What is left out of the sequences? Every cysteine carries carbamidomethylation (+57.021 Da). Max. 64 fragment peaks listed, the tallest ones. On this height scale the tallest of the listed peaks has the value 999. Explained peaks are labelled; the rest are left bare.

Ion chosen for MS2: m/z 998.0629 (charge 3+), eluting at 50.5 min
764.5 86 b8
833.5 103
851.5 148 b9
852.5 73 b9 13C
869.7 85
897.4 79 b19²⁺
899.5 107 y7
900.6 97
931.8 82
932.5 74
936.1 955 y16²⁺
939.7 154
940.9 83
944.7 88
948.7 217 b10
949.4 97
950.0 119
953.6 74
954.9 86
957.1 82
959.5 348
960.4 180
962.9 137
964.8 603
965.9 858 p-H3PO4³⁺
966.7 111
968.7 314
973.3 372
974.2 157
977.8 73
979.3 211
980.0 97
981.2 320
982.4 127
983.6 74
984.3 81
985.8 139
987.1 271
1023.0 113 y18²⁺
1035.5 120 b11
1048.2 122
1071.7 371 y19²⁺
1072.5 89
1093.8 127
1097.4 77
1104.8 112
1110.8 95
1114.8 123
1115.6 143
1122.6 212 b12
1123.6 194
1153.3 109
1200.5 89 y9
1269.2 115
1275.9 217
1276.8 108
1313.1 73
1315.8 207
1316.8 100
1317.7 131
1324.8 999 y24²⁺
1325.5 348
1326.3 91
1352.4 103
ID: DGTAPPPQSPSSPGSGQDEDWSDEES[+79.9663]PR (uncertain); alternatively DGTAPPPQSPSSPGSGQDEDWS[+79.9663]DEESPR (outside chance)
From protein: Protein kinase C and casein kinase II substrate protein 3 (Pacsin3, Q99JB8)
Position in protein: 333-360
Protein's organism: Mus musculus

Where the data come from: Sampled organism(s): Mus musculus. Sample conditions: material: heart; extract: phosphopeptide enrichment (Fe-IMAC); method: LTQ Orbitrap Velos, CID ion trap MS/MS. The peptides come from proteins digested with trypsin. These are CID spectra. Low-resolution MS/MS; allow 0.5 m/z on fragment masses.